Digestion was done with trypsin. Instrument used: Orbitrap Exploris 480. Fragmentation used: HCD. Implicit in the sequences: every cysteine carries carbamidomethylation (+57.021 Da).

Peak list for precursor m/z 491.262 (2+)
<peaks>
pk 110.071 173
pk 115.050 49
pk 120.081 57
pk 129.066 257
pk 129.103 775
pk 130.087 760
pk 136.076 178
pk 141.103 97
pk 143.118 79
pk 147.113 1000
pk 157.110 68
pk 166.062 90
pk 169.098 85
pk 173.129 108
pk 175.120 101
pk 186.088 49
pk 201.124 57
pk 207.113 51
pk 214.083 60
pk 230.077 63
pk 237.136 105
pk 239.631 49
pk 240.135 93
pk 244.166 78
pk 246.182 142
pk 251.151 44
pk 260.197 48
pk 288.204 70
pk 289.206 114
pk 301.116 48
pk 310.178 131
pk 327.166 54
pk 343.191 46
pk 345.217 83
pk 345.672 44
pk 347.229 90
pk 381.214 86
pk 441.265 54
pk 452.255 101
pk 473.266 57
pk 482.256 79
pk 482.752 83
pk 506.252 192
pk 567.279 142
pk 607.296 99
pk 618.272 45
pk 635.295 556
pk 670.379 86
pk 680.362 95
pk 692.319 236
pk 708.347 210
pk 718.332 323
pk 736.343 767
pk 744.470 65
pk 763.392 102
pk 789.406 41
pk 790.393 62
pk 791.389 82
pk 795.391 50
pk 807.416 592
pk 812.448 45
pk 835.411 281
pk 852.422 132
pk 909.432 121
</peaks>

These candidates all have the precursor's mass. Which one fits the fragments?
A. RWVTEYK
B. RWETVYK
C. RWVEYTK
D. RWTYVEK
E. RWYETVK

RWYETVK, listed as E.

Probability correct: 0.99
Fragment assignments: 147.113 is y1 | 129.103 is y1-H2O | 736.343 is b5 | 130.087 is y1-NH3 | 807.416 is a6 | 635.295 is b4 | 718.332 is b5-H2O | 835.411 is b6 | 708.347 is a5 | 506.252 is b3 | 136.076 is imm. Y | 246.182 is y2 | 173.129 is int TV-CO | 607.296 is a4 | 347.229 is y3 | 482.752 is precursor-NH3 2+ | 482.256 is precursor-H2O 2+ | 201.124 is int TV | 343.191 is b2 | 618.272 is b4-NH3
Another precursor seems to contribute: AGGDLDAAYK, 2+, precursor 490.74. Ions: 129.066 is b2 | 186.088 is b3 | 301.116 is b4 | 310.178 is y2 | 381.214 is y3 | 452.255 is y4 | 567.279 is y5 | 680.362 is y6 | 795.391 is y7 | 909.432 is y9